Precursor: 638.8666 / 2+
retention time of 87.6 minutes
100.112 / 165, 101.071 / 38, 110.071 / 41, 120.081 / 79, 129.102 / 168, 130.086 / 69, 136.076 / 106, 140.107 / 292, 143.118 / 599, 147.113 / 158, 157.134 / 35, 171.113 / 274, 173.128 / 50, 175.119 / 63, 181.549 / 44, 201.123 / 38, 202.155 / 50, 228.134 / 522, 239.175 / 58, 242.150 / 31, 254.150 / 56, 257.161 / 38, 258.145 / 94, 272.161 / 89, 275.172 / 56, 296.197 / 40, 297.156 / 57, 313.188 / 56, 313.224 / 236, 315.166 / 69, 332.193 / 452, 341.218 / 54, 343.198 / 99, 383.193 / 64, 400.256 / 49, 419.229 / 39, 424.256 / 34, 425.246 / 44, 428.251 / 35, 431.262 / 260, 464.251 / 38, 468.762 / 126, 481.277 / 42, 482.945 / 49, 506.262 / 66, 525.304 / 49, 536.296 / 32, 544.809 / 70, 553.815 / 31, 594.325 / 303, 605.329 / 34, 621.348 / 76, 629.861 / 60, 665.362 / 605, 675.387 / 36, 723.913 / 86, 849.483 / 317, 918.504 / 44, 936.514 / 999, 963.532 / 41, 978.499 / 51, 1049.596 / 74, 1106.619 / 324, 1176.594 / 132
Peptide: GLGLSK[+56.0262]AYVGQK, probable, 90%
Precursor error: -0.0 ppm
Bond coverage: 10 of 11
Measured neutral mass: 1275.719 Da
Identified fragments: 147.113 y1; 275.172 y2; 332.193 y3; 431.262 y4; 594.325 y5; 665.362 y6; 849.483 y7; 425.246 y7++; 936.514 y8; 468.762 y8++; 1049.596 y9; 525.304 y9++; 1106.619 y10; 553.815 y10++; 171.113 b2; 228.134 b3; 341.218 b4; 428.251 b5; 129.102 y1-H2O; 130.086 y1-NH3; 257.161 y2-H2O; 258.145 y2-NH3; 315.166 y3-NH3; 918.504 y8-H2O; 544.809 y10-H2O++; 143.118 a2; 313.224 a4; 400.256 a5; 629.861 prec-H2O++; 173.128 internal LS-CO; 201.123 internal LS; 254.150 internal SK[+56.0262]-H2O; 272.161 internal SK[+56.0262]; 343.198 internal SK[+56.0262]A; 419.229 internal K[+56.0262]AY; 506.262 internal SK[+56.0262]AY; 101.071 Q immonium; 136.076 Y immonium

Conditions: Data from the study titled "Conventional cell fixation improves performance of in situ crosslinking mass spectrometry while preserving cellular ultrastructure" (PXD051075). Organisms in this study: Escherichia coli and Homo sapiens. Conditions of this sample: strain: A549; material: cells; treatment: 4% formaldehyde fixation; dose: 1 mM labeling reagent; time: 30 min labeling; medium: Ham's F-12K with 10% FBS. Proteolytic enzyme: trypsin. Run on Orbitrap Eclipse, fragmented with HCD.